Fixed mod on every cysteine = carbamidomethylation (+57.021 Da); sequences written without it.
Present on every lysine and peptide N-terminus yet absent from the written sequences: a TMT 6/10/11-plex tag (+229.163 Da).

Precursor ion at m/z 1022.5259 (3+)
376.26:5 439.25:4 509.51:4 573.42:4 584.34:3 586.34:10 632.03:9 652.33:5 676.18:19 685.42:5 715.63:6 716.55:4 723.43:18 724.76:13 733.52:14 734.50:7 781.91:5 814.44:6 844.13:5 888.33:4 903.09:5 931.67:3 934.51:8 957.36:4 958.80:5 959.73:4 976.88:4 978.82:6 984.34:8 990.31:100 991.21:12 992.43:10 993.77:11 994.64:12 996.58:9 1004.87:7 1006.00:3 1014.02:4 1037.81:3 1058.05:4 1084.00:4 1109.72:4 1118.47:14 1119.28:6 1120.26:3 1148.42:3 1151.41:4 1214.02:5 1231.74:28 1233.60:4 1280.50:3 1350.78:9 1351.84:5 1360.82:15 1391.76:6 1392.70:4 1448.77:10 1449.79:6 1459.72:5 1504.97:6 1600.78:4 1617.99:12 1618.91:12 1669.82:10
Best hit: MQYAPNTQVEILPQGHES(ph)PIFK 95%
Mods: phosphorylation on S18; Monoisotopic mass: 3064.5499 Da; Error: +1.9 ppm; Share of listed intensity explained: 50%; Bonds covered: 9 of 21; Protein: Macrophage-capping protein (CAPG, P40121); Residues: 320-341; Observed mass: 3064.556 Da; Residues whose order the peaks leave open: M1-Y3, P5-N6, T7-V9, P13-S18, P19-F21
What each peak is:
376.26	y1
733.52	y4
1448.77	y10
724.76	y10(2+)
652.33	b3
723.43	b4
934.51	b6
632.03	b9(2+)
1391.76	b10
1504.97	b11
1617.99	b12
931.67	y6-H3PO4
1350.78	y10-H3PO4
1118.47	b18-H3PO4(2+)
676.18	y10-H3PO4(2+) or y9(2+)
990.31	precursor-H3PO4(3+)
734.50	y4 M+1
1392.70	b10 M+1
1449.79	y10 M+1
1618.91	b12 M+1

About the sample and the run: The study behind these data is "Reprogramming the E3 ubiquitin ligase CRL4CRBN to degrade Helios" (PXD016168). Origin (species): Homo sapiens. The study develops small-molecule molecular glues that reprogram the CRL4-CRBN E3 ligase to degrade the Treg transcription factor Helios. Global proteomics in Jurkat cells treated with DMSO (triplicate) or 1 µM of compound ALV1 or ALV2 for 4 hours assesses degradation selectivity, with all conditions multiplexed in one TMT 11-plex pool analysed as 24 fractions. The sample: run type: fraction series; strain: Jurkat; material: cells; health: T-cell acute lymphoblastic leukemia cell line; time: 4 hours; tmt channels: vehicle (DMSO) x3, ALV1 1 µM, ALV2 1 µM; fraction: 20. Proteolytic enzyme: trypsin. Precursors were fragmented using CID; instrument: Orbitrap Fusion Lumos. Fragment m/z values are accurate only to about 0.5.